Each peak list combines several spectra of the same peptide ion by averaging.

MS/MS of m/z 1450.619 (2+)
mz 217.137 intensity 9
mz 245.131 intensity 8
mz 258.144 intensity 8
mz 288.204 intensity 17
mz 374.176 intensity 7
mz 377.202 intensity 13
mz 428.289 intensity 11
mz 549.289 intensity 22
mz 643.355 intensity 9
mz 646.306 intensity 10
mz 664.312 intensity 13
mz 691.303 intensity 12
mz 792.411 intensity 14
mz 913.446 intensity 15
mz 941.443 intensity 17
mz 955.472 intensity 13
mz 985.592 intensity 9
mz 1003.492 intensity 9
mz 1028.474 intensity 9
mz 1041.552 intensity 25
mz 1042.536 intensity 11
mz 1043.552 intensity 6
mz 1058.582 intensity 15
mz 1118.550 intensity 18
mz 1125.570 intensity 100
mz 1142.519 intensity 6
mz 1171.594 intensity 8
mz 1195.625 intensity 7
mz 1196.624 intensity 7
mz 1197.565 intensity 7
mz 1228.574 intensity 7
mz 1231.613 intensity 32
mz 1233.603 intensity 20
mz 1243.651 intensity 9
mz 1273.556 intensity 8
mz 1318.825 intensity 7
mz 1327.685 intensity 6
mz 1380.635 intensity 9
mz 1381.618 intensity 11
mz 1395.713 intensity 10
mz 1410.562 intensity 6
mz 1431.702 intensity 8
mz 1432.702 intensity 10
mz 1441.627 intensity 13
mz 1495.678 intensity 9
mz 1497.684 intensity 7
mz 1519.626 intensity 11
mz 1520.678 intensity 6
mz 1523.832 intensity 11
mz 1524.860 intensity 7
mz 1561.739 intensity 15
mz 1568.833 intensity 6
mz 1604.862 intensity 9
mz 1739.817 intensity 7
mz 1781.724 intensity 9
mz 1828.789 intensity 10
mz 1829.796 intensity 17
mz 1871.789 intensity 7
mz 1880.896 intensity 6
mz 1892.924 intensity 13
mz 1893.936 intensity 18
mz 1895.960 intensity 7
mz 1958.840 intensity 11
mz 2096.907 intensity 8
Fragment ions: 217.14 [a2+]; 245.13 [b2+]; 258.14 [y2-H2O+]; 374.18 [b3+]; 377.20 [y3+]; 549.29 [y5+]; 646.31 [y6-H2O+]; 664.31 [y6+]; 691.30 [b6+]; 792.41 [y7+]; 913.45 [a8+]; 941.44 [b8+]; 955.47 [y8+]; 1028.47 [b9+]; 1118.55 [y9+]; 1380.64 [y11+]; 1381.62 [y11+ isotope]; 1441.63 [p-H2O++]; 1495.68 [y12+]; 2096.91 [y17+]
Peptide call: IMETTDLHSN(deam)MMDFDYYKDTATEK (0.99)
Modifications: deamidation on N10
Taxon: Escherichia coli
Residues the ladder does not order: I1-M2, T4-D6, N10-M12, F14-D15, T20-A21, T22-K24

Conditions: The sample was taken from Escherichia coli. Peptides were fragmented with HCD.